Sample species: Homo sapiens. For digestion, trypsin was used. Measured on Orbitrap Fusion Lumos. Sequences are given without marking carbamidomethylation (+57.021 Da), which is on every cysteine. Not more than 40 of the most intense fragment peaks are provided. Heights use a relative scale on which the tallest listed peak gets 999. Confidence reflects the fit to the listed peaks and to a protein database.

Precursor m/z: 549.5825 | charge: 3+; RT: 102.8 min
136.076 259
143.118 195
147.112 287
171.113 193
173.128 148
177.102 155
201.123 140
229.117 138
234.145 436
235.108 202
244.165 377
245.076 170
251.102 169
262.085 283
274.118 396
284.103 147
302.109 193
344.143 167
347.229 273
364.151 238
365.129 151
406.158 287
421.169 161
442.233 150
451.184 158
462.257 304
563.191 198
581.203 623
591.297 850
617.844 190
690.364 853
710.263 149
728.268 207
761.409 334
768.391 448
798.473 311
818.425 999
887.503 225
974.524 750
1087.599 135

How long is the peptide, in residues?
15 residues long.

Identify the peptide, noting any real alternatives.
TCGFDFTGAVEDISK (99%)

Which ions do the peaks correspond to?
- 143.118: internal AV-CO
- 147.112: y1
- 171.113: internal AV
- 173.128: internal IS-CO
- 201.123: internal IS
- 229.117: internal VE
- 234.145: y2
- 245.076: internal ED
- 262.085: b2
- 344.143: internal VED
- 347.229: y3
- 364.151: internal DFT
- 365.129: internal CGF
- 421.169: internal DFTG
- 462.257: y4
- 563.191: b5-H2O
- 581.203: b5
- 591.297: y5
- 690.364: y6
- 710.263: b6-H2O
- 728.268: b6
- 761.409: y7
- 818.425: y8

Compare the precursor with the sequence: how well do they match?
The m/z should be 549.5837 in theory, so the error is -2.3 ppm.

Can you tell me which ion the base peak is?
For m/z 818.425, the assignment is y8: the last 8 residues (GAVEDISK), charge 1+.